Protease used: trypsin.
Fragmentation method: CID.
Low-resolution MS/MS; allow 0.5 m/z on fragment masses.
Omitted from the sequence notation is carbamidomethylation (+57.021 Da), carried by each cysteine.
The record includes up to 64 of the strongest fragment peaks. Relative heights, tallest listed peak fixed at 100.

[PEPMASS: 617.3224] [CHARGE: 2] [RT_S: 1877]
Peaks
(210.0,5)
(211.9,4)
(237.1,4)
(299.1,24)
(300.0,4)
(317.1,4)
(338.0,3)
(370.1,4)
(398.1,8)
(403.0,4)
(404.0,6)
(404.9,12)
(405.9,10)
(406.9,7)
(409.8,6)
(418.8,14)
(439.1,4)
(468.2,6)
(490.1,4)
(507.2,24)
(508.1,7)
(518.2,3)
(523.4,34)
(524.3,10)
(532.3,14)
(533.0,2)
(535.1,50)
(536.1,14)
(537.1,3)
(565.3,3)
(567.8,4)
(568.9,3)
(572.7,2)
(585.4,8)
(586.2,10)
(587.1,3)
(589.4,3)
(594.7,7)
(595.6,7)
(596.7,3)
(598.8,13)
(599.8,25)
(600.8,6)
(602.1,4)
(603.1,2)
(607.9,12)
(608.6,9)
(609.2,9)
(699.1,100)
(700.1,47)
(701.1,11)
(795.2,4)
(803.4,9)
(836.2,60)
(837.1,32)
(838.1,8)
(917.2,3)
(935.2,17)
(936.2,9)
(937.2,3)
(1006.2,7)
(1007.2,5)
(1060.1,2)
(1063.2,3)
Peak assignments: y2 (338.0), y3 (439.1), y4 (602.1), y5 (699.1), y6 (836.2), y6²⁺ (418.8), y7 (935.2), y7²⁺ (468.2), y8²⁺ (532.3), b3 (299.1), b4 (398.1), b5 (535.1), b7 (795.2), y7-H2O (917.2), b5-NH3 (518.2), a4 (370.1), p-H2O²⁺ (607.9), b5+i (536.1), y5+i (700.1), y6+i (837.1), y7+i (936.2)
Call: GLQVHPYTYR
Confidence in the match: almost certain
Next best: none
Mods: none
Formula: C57H84N16O15
Calculated mass: 1232.6302 Da
Precursor mass error: +0.0 ppm
Share of listed intensity explained: 58%
Cleavages seen: 7 of 9
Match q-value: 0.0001
Measured neutral mass: 1232.630 Da